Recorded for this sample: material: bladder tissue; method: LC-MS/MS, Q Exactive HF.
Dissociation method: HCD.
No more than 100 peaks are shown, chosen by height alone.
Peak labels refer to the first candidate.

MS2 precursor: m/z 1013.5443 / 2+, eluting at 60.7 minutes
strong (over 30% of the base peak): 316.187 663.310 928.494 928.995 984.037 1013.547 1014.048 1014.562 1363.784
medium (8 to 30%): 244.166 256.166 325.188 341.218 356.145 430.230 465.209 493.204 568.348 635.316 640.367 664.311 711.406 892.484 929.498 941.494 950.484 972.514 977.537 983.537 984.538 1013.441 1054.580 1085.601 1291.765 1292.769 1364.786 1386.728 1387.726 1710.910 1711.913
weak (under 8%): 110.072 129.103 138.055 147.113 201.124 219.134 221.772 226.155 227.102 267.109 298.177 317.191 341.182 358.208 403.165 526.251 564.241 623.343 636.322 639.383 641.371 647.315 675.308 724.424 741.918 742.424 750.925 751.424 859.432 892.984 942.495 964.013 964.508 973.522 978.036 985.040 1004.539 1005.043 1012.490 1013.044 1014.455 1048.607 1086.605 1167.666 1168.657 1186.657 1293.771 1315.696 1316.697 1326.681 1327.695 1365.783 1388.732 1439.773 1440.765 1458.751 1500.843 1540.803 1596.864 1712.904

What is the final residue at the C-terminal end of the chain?
Alanine, A.

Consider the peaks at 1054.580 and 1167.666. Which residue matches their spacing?
Observed 113.086, residue mass 113.084, matched to leucine or isoleucine (L/I).

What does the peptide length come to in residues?
19 residues.

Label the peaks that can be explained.
110.072 H immonium; 201.124 y2-NH3+; 226.155 int. PK; 227.102 int. PE; 267.109 int. EH; 298.177 y3-NH3+; 341.182 int. N(deam)PK; 356.145 int. PEE; 430.230 y4+; 493.204 int. PEEH; 526.251 b5+; 623.343 y6-NH3+; 635.316 a6+; 636.322 a6+ iso1; 640.367 y6+; 641.371 y6+ iso1; 663.310 b6+; 664.311 b6+ iso1; 711.406 y7+; 741.918 y14-H2O++; 742.424 y14-H2O++ iso1; 750.925 y14++; 751.424 y14++ iso1; 859.432 b8+; 928.494 y17++; 928.995 y17++ iso1; 929.498 y17++ iso2; 941.494 y9+; 942.495 y9+ iso1; 964.013 y18++; 964.508 y18++ iso1; 972.514 b9+; 973.522 b9+ iso1; 1004.539 precursor-H2O++; 1005.043 precursor-H2O++ iso1; 1013.547 precursor++; 1014.048 precursor++ iso1; 1054.580 y10+; 1085.601 b10+; 1086.605 b10+ iso1; 1167.666 y11+; 1186.657 b11+; 1315.696 b12+; 1316.697 b12+ iso1; 1363.784 y13+; 1364.786 y13+ iso1; 1365.783 y13+ iso2; 1386.728 b13+; 1387.726 b13+ iso1; 1388.732 b13+ iso2; 1500.843 y14+; 1596.864 b15+

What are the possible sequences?
VAPEEHPVLLTEAPLN(deam)PKA
Estimated confidence: near certain, 99%

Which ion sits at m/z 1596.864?
m/z: 1596.864 | Ion: b15+ | Description: the first 15 residues (VAPEEHPVLLTEAPL), charge 1+

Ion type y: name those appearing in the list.
y4, y6, y7, y9, y10, y11, y13, y14, y17 and y18.

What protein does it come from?
Actin, cytoplasmic 2 (ACTG1, P63261), residues 96 to 114; it is shared, with other genes numbering 1.